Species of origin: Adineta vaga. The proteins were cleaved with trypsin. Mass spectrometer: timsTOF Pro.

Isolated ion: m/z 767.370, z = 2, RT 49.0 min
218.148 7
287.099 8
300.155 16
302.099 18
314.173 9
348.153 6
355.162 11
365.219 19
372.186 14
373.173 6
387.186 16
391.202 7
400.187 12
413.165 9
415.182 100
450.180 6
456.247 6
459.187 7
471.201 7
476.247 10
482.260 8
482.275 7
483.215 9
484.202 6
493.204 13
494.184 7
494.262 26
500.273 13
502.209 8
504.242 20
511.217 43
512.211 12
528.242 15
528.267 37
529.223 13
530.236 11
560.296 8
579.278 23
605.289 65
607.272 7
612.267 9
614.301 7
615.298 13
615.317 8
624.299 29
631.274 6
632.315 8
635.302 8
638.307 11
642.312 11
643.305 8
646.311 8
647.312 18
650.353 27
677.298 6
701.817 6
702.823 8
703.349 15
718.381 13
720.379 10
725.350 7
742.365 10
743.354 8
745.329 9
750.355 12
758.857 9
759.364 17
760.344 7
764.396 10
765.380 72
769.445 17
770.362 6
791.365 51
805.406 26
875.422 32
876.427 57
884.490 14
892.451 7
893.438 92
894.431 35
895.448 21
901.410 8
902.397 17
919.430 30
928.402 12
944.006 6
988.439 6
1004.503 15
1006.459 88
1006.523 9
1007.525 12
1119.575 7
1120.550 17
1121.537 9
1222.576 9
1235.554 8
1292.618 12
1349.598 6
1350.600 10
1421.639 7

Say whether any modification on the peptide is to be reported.
The answer is no.

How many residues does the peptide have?
Residues: 13.

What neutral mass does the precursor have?
From (m/z − 1.00728) × 2 we get 1532.725 Da.

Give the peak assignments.
504.242 [y4], 605.289 [y5], 791.365 [y6], 919.430 [y7], 1006.459 [y8], 1349.598 [y11], 300.155 [b3], 415.182 [b4], 528.267 [b5], 615.298 [b6], 743.354 [b7], 372.186 [y3-H2O], 373.173 [y3-NH3], 387.186 [y6-H2O++], 901.410 [y7-H2O], 902.397 [y7-NH3], 701.817 [y12-H2O++], 725.350 [b7-H2O], 500.273 [a5], 758.857 [prec-NH3++], 302.099 [int. ADD], 459.187 [int. TNQD], 530.236 [int. QWTN], 1350.600 [y11 13C]

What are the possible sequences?
LADDISQWTNQDK, 99%

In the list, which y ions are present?
y4, y5, y6, y7, y8 and y11.

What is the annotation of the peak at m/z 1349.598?
m/z 1349.598 is assigned as y11, that is, the last 11 residues (DDISQWTNQDK), charge 1+.